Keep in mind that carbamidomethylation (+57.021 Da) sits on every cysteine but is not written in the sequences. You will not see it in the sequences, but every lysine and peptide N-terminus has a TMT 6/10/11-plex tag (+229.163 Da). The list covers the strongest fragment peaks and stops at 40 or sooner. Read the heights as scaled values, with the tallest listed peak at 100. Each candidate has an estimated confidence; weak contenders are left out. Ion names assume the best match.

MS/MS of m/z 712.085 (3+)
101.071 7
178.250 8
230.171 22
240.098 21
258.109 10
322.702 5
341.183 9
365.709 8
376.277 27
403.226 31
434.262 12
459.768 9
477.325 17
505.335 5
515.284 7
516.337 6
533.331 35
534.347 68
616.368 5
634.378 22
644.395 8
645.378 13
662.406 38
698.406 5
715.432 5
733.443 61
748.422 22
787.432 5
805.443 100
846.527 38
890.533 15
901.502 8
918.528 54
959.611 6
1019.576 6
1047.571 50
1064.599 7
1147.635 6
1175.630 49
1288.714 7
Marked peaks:
immonium Q 101.071
intact tag 230.171
int. EQ-H2O 240.098
int. EQ 258.109
y4-H2O++ 322.702
y1 376.277
b2 434.262
y2 477.325
a3 505.335
y3-H2O 516.337
b3 533.331
y3 534.347
b4-H2O 616.368
b4 634.378
y4-H2O 644.395
y4-NH3 645.378
y4 662.406
y5-H2O 715.432
y5 733.443
b5 748.422
b6-H2O 787.432
b6 805.443
y6 846.527
a7 890.533
b7-NH3 901.502
b7 918.528
y7 959.611
a8 1019.576
b8 1047.571
a9 1147.635
b9 1175.630
b10 1288.714
Candidates:
* GFVTNGLEQIIAQGTK (confidence 99%)
Modified residues: only the fixed ones | Monoisotopic mass: 2133.2199 Da | Share of listed intensity explained: 90% | Protein match: Oxidoreductase FAD/NAD(P)-binding domain protein (Dhaf_3502, B8FQ59) | Neutral mass: 2133.233 Da

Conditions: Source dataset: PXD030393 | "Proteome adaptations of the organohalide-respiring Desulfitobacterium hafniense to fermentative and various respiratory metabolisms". Sample origin: Desulfitobacterium hafniense DCB-2. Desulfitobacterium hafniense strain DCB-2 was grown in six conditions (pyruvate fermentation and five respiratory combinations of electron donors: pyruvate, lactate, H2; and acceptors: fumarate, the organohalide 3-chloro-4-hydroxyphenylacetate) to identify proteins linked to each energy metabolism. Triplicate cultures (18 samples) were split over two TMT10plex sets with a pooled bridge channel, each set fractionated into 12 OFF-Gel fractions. Recorded for this sample: strain: DCB-2; material: cells; extract: OFF-Gel peptide fraction; fraction: 05. Proteins were digested with trypsin. Tandem mass spectra were obtained on Orbitrap Fusion Lumos by means of HCD fragmentation.